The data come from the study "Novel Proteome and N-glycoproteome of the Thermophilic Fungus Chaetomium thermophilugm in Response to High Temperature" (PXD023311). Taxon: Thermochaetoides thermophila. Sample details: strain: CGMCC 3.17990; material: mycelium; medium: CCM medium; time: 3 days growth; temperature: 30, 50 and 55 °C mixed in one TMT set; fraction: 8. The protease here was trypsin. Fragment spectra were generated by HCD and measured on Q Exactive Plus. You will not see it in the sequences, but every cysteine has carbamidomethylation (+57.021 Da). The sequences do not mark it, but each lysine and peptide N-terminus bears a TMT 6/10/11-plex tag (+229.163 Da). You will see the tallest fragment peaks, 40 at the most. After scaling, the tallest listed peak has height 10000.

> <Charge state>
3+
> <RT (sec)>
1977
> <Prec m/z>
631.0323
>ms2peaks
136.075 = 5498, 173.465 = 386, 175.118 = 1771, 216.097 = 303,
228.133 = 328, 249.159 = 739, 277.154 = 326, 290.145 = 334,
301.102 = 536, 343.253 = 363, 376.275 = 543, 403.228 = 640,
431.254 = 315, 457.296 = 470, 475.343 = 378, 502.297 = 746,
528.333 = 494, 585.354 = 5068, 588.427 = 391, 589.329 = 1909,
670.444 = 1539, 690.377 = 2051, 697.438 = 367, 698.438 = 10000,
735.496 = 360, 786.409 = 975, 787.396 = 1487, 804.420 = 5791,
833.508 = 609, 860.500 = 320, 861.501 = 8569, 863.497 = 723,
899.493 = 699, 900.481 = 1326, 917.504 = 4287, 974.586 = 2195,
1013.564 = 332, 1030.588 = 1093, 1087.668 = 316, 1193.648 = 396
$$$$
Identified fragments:
y1 +R	175.118
y2 +D	290.145
y3 +L	403.228
y4 +V	502.297
y5 +S	589.329
y6 +T	690.377
y7 +N	804.420
y8 +L	917.504
y9 +I	1030.588
y10 +Y	1193.648
b1 +I	343.253
b2 +N	457.296
b3 +A	528.333
b4 +G	585.354
b5 +I	698.438
b6 +Y	861.501
b7 +I	974.586
b8 +L	1087.668
y7-H2O	786.409
y7-NH3	787.396
y8-H2O	899.493
y8-NH3	900.481
y9-NH3	1013.564
a5	670.444
a6	833.508
internal-NT	216.097
internal-LN	228.133
internal-IY-CO	249.159
internal-IY	277.154
immonium Y	136.075
Best candidate: INAGIYILNTSVLDR
Confidence: confident, 99%
Formula: C82[13C]4H144N21[15N]O25; Calculated monoisotopic mass: 1890.0778 Da; Explained intensity: 93%; Cleavages seen: 14 of 14; Organism: Chaetomium thermophilum; Neutral mass: 1890.075 Da; Order not shown by the fragments: none